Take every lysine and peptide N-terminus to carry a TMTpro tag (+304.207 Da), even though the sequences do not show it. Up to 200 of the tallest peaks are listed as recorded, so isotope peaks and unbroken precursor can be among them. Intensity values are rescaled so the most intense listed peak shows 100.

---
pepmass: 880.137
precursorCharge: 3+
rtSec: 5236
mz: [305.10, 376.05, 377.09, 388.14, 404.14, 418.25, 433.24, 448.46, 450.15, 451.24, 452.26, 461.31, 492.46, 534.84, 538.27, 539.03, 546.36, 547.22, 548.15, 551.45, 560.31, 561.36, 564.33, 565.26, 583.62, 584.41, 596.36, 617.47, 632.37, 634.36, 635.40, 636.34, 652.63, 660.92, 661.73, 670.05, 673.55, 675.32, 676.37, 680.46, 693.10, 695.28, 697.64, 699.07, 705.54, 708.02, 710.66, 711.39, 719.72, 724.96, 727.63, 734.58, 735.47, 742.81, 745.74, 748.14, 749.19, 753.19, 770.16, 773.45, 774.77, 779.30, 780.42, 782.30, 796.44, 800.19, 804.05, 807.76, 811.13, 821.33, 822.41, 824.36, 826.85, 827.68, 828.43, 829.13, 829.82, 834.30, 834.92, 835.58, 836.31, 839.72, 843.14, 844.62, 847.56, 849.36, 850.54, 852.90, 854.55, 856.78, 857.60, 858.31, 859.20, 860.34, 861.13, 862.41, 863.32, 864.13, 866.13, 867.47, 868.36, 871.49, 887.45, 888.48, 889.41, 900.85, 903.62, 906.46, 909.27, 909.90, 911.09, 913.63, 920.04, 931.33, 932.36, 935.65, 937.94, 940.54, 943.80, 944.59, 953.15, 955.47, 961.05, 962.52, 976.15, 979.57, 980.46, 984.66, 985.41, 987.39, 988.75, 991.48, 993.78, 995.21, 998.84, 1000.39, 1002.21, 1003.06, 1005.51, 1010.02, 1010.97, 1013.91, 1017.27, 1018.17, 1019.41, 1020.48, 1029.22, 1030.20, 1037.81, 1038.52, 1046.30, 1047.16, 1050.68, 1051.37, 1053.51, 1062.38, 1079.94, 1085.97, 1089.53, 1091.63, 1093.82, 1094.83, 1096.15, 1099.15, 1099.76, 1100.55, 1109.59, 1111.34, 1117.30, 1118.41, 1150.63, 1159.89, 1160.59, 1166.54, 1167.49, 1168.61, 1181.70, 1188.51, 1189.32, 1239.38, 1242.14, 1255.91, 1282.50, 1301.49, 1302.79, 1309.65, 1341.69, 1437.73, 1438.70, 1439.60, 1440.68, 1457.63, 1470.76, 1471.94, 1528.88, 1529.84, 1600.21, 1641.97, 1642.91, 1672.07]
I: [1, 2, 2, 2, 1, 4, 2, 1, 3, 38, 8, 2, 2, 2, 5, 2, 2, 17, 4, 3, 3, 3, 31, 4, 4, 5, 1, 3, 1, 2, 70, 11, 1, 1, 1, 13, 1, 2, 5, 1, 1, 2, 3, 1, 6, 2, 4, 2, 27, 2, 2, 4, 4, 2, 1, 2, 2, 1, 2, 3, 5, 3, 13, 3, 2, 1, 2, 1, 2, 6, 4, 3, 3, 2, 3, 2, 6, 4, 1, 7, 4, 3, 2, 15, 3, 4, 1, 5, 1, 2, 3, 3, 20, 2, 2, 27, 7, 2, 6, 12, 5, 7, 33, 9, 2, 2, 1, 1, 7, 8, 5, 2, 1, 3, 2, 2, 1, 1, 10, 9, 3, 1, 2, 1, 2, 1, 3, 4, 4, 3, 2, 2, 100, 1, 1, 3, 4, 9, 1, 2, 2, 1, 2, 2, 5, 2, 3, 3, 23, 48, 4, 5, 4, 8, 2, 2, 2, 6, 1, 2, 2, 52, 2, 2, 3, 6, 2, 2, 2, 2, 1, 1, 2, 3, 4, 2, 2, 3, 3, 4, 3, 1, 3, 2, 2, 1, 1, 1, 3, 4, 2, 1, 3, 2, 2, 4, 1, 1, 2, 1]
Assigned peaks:
- y1, 451.24
- y2, 564.33
- y3, 635.40
- b1, 418.25
- b2, 547.22
- b4, 773.45
- b5, 887.45
- b10, 1470.76
- b13^2+, 909.90
- b17^2+, 1094.83
- y1-18, 433.24
- y13-18^2+, 867.47
- b14-18^2+, 943.80
- b15-18^2+, 993.78
- b16^2+ or y16-18^2+, 1037.81
- y1 isotope, 452.26
- b2 isotope, 548.15
- y2 isotope, 565.26
- y3 isotope, 636.34
- b5 isotope, 888.48
- b10 isotope, 1471.94
Putative IDs: {"LEPENPPPYEEAM(+15.99)SVALK": "very high"}
Modifications: oxidation on M13; Molecular formula: C106[13C]14H190N22[15N]4O37S; Calculated mass: 2637.3857 Da; Share of listed intensity explained: 42%; From protein: Reticulon-4 (Rtn4, Q99P72); Position in protein: 630-647; Organism: Mus musculus; Observed mass: 2637.389 Da; Residues the ladder does not order: P3-E4, P6-E10, E11-M13, S14-V15

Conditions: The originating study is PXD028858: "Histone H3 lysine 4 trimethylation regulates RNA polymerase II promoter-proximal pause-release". The material is from Mus musculus. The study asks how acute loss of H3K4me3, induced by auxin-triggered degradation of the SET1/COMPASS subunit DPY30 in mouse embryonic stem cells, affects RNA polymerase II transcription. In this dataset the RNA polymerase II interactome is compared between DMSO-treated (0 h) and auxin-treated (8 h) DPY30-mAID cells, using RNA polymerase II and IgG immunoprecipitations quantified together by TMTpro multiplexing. Sample details: strain: E14 embryonic stem cells, DPY30-mAID; material: cells; extract: immunoprecipitate; mixed conditions: vehicle (DMSO) 0 h and auxin 8 h; anti-RNA polymerase II and IgG control pull-downs. The peptides result from digestion with trypsin. The instrument was Orbitrap Fusion Lumos, and the fragmentation method was CID. MS2 resolution: low (0.5 m/z tolerance).